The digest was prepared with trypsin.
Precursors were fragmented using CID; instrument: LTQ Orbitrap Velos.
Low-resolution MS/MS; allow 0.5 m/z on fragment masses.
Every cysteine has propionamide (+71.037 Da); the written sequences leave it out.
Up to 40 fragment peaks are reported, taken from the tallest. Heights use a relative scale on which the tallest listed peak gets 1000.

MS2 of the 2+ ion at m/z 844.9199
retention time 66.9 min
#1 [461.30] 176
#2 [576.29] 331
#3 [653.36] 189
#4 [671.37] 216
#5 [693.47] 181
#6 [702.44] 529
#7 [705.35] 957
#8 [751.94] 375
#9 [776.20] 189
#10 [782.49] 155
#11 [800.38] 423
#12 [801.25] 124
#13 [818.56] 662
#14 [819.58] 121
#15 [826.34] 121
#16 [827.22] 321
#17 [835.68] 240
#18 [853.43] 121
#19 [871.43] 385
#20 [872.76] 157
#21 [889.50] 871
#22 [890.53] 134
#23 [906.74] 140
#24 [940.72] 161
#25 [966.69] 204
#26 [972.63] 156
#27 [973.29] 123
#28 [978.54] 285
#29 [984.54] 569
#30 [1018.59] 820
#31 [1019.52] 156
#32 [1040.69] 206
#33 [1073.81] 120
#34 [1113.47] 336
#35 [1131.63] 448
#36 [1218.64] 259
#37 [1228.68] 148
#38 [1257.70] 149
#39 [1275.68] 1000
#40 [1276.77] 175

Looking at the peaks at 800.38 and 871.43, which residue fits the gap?
The two peaks differ by 71.05; this matches alanine (A), residue mass 71.04.

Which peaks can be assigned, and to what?
461.30 y4, 576.29 y5, 705.35 y6, 818.56 y7, 889.50 y8, 1018.59 y9, 1131.63 y10, 1218.64 y11, 1275.68 y12, 702.44 y13 2+, 751.94 y14 2+, 671.37 b7, 800.38 b8, 871.43 b9, 984.54 b10, 1113.47 b11, 1228.68 b12, 1257.70 y12-H2O, 693.47 y13-H2O 2+, 653.36 b7-H2O, 782.49 b8-H2O, 853.43 b9-H2O, 801.25 b8 isotope, 819.58 y7 isotope, 890.53 y8 isotope, 1019.52 y9 isotope, 1276.77 y12 isotope

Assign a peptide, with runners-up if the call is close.
  ADVQGSLEAIEDSLNK | very high

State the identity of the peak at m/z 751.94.
It is y14 2+ at m/z 751.94: the last 14 residues (VQGSLEAIEDSLNK), charge 2+.

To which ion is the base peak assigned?
At m/z 1275.68 the ion is y12, which denotes the last 12 residues (GSLEAIEDSLNK), charge 1+.

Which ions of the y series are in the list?
y4, y5, y6, y7, y8, y9, y10, y11, y12, y13 and y14.